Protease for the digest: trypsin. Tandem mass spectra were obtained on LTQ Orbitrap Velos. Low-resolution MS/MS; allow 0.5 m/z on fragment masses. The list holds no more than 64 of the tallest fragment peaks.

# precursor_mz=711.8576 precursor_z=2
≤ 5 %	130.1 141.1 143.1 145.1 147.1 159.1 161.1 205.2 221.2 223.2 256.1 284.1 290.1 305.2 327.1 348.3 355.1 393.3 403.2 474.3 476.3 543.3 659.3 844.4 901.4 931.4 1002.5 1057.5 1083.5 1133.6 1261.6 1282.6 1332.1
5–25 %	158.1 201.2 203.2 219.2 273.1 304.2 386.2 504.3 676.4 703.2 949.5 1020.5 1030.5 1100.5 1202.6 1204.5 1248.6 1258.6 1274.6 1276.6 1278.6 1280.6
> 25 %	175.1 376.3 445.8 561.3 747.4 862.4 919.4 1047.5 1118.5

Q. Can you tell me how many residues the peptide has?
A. Peptide length = 11 residues.

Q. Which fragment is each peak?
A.
  158.1 y1-17
  175.1 y1
  273.1 y2-17
  290.1 y2
  348.3 a1
  376.3 b1
  386.2 y3-17
  403.2 y3
  474.3 y4
  476.3 a2
  504.3 b2
  561.3 y5 or b3
  676.4 b4 or y6
  703.2 precursor-18(2+)
  747.4 y7
  862.4 y8
  901.4 y9-18
  919.4 y9
  931.4 b7-18
  949.5 b7
  1002.5 b8-18
  1020.5 b8
  1030.5 y10-17
  1047.5 y10
  1133.6 b9
  1248.6 b10

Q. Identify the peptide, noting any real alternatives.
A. (itraq8)-AQGDADSALDR 99%

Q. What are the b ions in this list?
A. b1, b2, b7, b8, b9 and b10.

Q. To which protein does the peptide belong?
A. 40S ribosomal protein S21 (VIT_14s0060g02110, F6I4M8), residues 85 to 95 (shared; other genes: 2).